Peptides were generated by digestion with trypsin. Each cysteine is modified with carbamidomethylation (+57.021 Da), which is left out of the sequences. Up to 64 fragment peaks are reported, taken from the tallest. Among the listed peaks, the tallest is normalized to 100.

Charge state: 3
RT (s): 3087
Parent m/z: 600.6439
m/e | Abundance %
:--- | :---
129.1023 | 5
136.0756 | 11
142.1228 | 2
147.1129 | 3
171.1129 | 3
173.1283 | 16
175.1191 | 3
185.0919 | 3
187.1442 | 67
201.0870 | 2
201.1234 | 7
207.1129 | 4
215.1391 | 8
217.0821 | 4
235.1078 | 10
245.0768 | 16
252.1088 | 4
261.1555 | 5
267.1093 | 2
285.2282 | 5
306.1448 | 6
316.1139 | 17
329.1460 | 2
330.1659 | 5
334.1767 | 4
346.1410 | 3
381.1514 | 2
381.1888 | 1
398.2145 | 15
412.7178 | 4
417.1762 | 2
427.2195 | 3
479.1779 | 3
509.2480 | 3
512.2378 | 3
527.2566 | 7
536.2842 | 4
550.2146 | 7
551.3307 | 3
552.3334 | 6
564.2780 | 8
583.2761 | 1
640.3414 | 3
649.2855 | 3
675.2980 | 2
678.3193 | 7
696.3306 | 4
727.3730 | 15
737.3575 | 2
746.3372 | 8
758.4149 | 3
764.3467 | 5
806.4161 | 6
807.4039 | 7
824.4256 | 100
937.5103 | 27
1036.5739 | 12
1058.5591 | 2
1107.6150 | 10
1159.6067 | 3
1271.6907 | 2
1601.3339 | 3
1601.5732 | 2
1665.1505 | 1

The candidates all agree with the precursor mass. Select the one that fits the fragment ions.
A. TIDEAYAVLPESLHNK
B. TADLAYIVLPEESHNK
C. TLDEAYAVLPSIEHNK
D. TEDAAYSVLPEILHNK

TLDEAYAVLPSIEHNK, option C. The b and y ions that match come to 12 for A, 3 for B, 14 for C and 3 for D.

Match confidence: confident
What each peak is: 147.11 y1; 261.16 y2; 398.21 y3; 527.26 y4; 640.34 y5; 727.37 y6; 824.43 y7; 412.72 y7²⁺; 937.51 y8; 1036.57 y9; 1107.62 y10; 215.14 b2; 330.17 b3; 764.35 b7; 129.10 y1-H2O; 381.19 y3-NH3; 509.25 y4-H2O; 806.42 y7-H2O; 807.40 y7-NH3; 512.24 b5-H2O; 675.30 b6-H2O; 746.34 b7-H2O; 187.14 a2; 171.11 internal AV; 173.13 internal SI-CO; 185.09 internal PS; 201.09 internal EA; 201.12 internal SI; 207.11 internal AY-CO; 217.08 internal DE-CO; 235.11 internal AY; 245.08 internal DE; 252.11 internal HN; 267.11 internal EH; 306.14 internal AYA; 316.11 internal DEA; 334.18 internal YAV; 381.15 internal EHN; 427.22 internal PSIE; 479.18 internal DEAY; 564.28 internal PSIEH; 678.32 internal PSIEHN; 136.08 imm. Y